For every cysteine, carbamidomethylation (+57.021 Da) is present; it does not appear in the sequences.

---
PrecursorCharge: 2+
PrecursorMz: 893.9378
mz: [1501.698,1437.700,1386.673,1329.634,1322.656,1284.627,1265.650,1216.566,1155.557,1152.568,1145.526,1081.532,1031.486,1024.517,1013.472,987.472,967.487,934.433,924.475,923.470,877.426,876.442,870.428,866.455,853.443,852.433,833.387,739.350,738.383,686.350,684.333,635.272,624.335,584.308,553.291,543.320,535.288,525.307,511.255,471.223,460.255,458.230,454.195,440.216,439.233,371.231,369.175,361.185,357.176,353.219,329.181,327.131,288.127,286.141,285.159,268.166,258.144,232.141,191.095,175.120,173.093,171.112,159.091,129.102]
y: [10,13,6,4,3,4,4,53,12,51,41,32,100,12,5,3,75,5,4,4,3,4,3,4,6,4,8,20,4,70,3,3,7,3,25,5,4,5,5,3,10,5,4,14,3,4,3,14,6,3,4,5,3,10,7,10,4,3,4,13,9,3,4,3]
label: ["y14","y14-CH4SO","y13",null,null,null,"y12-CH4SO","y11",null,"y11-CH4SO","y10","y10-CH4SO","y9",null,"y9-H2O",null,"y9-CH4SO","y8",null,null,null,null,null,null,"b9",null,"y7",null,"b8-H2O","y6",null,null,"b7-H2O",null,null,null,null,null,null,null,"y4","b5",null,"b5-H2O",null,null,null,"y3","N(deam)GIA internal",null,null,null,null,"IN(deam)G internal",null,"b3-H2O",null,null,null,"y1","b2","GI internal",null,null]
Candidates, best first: {"ATIN(deam)GIANPTM(ox)PEVGER": "high"}
PTMs: deamidation on N4 and oxidation on M11
Formula: C74H123N21O28S
Mass error: +2.4 ppm
Taxon: Streptomyces rimosus
Measured neutral mass: 1785.861 Da
Order not shown by the fragments: A1-T2, P12-E13, G15-E16

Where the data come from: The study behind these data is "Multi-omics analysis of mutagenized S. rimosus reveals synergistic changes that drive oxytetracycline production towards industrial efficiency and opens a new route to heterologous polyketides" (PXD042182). Organism: Streptomyces rimosus subsp. rimosus. The protein sample was treated with trypsin for digestion. MS/MS acquired on Q Exactive HF. Processing: isotope clusters collapsed and converted to charge 1; other peaks left as measured.